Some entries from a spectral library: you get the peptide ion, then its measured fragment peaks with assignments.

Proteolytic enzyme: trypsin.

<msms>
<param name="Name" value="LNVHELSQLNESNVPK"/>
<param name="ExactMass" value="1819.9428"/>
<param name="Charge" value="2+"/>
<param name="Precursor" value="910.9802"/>
<mz>103.123 110.071 129.102 136.074 147.109 156.141 171.126 174.160 197.129 201.127 226.145 228.134 242.185 244.161 267.110 327.199 345.183 393.155 411.171 415.230 436.268 464.263 518.310 544.300 565.310 593.305 706.389 714.297 775.414 787.389 793.421 830.422 844.399 854.430 860.435 872.421 875.439 893.446 900.477 901.979 902.469 915.428 921.481 965.471 985.496 1028.538 1034.563 1115.568 1148.609 1228.651 1251.607 1277.650 1277.655 1357.692 1447.650 1475.668 1477.740 1478.720 1494.763 1494.776 1577.801 1613.773 1765.853 1819.953</mz>
<intensity>98 167 999 39 127 98 71 758 43 40 102 139 86 577 55 59 58 111 64 49 74 117 61 54 47 219 155 71 43 106 82 71 69 52 61 43 37 74 69 54 108 40 108 92 50 68 126 208 65 210 85 75 65 145 43 57 58 91 229 54 111 65 37 765</intensity>
<ion>"" "H immonium" "y1-H2O" "" "" "" "" "" "int(VP)" "" "" "b2" "" "y2" "int(HE)" "b3" "" "" "" "" "a4" "b4" "" "" "a5" "b5" "b6" "" "b7-H2O" "y7" "b7" "" "" "y15^2" "" "" "" "" "y8" "p-H2O^2" "p-NH3^2" "" "b8" "" "" "y9" "b9" "y10" "b10" "y11" "" "b11" "" "y12" "" "" "y13-NH3" "b13" "y13" "" "b14" "" "" ""</ion>
</msms>
Confidence: near certain

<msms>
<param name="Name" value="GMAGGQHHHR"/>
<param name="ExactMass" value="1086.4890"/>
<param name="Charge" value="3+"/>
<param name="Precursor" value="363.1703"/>
<mz>105.066 110.070 113.071 120.081 124.039 127.087 129.094 136.075 145.097 147.122 156.077 159.090 161.074 171.076 175.112 189.068 203.114 203.118 205.064 216.098 221.102 244.167 247.127 248.634 251.047 258.099 271.018 273.137 275.126 281.124 285.228 287.153 291.148 295.154 305.700 312.178 317.067 322.723 323.203 337.203 345.061 352.169 354.219 354.722 372.186 378.705 383.190 386.193 403.231 423.213 439.232 449.227 449.237 510.316 560.269 586.294 586.298 627.419 813.424 828.399 881.424 884.463 899.439 1024.522</mz>
<intensity>59 819 999 53 254 49 425 123 30 112 82 98 346 32 572 128 40 116 49 51 27 31 24 31 242 37 55 231 81 155 37 104 58 38 34 411 31 88 165 35 122 34 37 47 34 53 30 80 32 56 49 164 478 101 66 255 235 95 156 309 112 204 690 90</intensity>
<ion>"" "H immonium" "" "" "" "" "" "" "" "" "" "" "a2" "" "" "b2" "" "" "" "" "" "" "" "" "" "" "" "" "" "" "" "" "" "y2-NH3" "" "y2" "" "" "" "" "" "" "" "" "" "" "" "y6^2" "" "" "" "" "y3" "" "" "y4" "" "" "" "y7" "" "" "y8" ""</ion>
</msms>
Confidence: near certain

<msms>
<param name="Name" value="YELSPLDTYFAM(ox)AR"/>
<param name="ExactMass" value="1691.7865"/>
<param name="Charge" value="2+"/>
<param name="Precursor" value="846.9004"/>
<mz>120.081 129.103 136.076 157.119 175.123 183.148 185.106 201.121 211.144 215.135 228.134 265.119 293.114 298.176 312.156 326.171 330.167 335.125 393.145 400.232 406.198 413.202 427.218 464.229 475.218 493.230 547.299 572.272 590.281 611.297 655.291 673.301 683.316 701.308 708.350 710.359 729.315 754.353 774.363 782.373 811.410 875.408 926.437 951.495 972.417 990.435 1003.569 1039.520 1103.519 1109.544 1118.554 1136.574 1136.583 1182.560 1182.566 1200.574 1223.606 1269.597 1287.604 1336.689 1381.661 1400.686 1583.880 1768.012</mz>
<intensity>28 69 423 51 40 133 40 114 65 23 25 404 740 27 51 100 32 23 38 22 126 35 35 62 46 75 54 21 30 132 22 21 26 25 36 82 23 41 155 41 178 234 198 41 31 313 26 77 156 27 33 865 48 48 56 999 290 31 299 130 28 87 38 363</intensity>
<ion>"F immonium" "" "Y immonium" "" "" "int(PL-CO)" "" "" "int(PL)" "" "" "a2" "b2" "int(LSP)" "int(ELS-H2O)" "int(PLD)" "int(ELS)" "" "" "y4-CH4SO" "b3" "int(SPLD)" "int(ELSP)" "y4" "b4-H2O" "b4" "y5-CH4SO" "b5-H2O" "b5" "y5" "" "" "" "" "" "y6-CH4SO" "" "" "y6" "" "y7-CH4SO" "y7" "y8-CH4SO" "" "y8-H2O" "y8" "" "y9-CH4SO" "y9" "" "" "y10-CH4SO" "" "y10-H2O" "" "y10" "y11-CH4SO" "y11-H2O" "y11" "y12-CH4SO" "" "y12" "" ""</ion>
</msms>
Confidence: near certain

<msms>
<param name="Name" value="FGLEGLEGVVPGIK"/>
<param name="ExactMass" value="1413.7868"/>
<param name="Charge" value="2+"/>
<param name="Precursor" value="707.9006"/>
<mz>110.071 120.081 129.102 133.070 136.076 143.108 147.113 155.082 157.134 171.112 187.098 201.124 203.103 205.097 215.140 243.133 260.198 268.165 273.160 282.144 286.139 300.156 318.181 414.272 429.212 456.244 486.236 504.251 516.266 523.264 526.251 534.278 544.262 551.267 562.271 569.273 572.256 580.280 587.285 590.266 597.270 608.276 615.278 618.259 633.297 636.272 643.301 661.340 669.430 690.384 798.470 911.559 968.580 1079.619 1097.629 1267.730</mz>
<intensity>37 250 126 49 75 75 60 49 33 86 48 23 41 179 40 95 32 64 55 19 23 103 99 904 40 42 48 40 119 36 102 110 282 73 288 105 283 89 86 375 125 270 126 169 48 999 120 105 263 95 301 79 403 58 191 37</intensity>
<ion>"" "F immonium" "y1-H2O" "" "" "" "y1" "" "" "" "" "" "" "b2" "" "" "y2" "int(PGI)" "" "int(GLE-H2O)" "int(EGV)" "int(GLE)" "b3" "y4" "b4-H2O" "" "b5-H2O" "b5" "" "" "" "" "" "" "" "" "" "" "" "" "" "" "" "" "" "" "" "" "y7" "" "y8" "y9" "y10" "y11-H2O" "y11" "y13"</ion>
</msms>
Confidence: near certain

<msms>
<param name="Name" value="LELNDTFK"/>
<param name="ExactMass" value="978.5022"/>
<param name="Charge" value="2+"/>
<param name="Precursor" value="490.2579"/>
<mz>102.056 103.136 110.071 116.071 120.078 129.102 133.086 136.075 147.113 156.125 159.088 170.086 174.158 175.120 185.165 187.140 197.129 201.135 215.139 230.101 243.134 245.134 246.193 249.146 251.067 285.163 294.182 299.139 344.200 385.216 395.228 422.219 432.743 440.157 454.209 466.742 472.249 510.255 624.297 648.307 652.318 701.392 719.370 737.383 767.395 787.430 794.459 797.423 804.439 811.370 815.409 822.453 833.439 840.462 848.417 850.448 866.426 868.461 879.300 886.470 896.465 914.469 960.471 1184.533</mz>
<intensity>124 32 111 52 212 750 43 266 177 247 127 53 224 80 43 130 60 44 605 51 334 134 74 73 42 121 117 39 83 37 124 47 39 60 42 62 117 79 267 45 42 70 59 999 152 34 69 70 46 70 126 181 45 185 196 107 533 241 66 213 95 74 137 67</intensity>
<ion>"E immonium" "" "" "" "F immonium" "y1-H2O" "" "" "y1" "" "" "" "" "" "" "" "" "" "a2" "" "b2" "" "" "" "" "" "y2" "" "" "" "y3" "" "" "" "" "" "" "y4" "y5" "" "" "" "y6-H2O" "y6" "" "" "" "" "" "" "" "" "" "" "y7-H2O" "" "y7" "" "" "" "" "" "" ""</ion>
</msms>
Confidence: near certain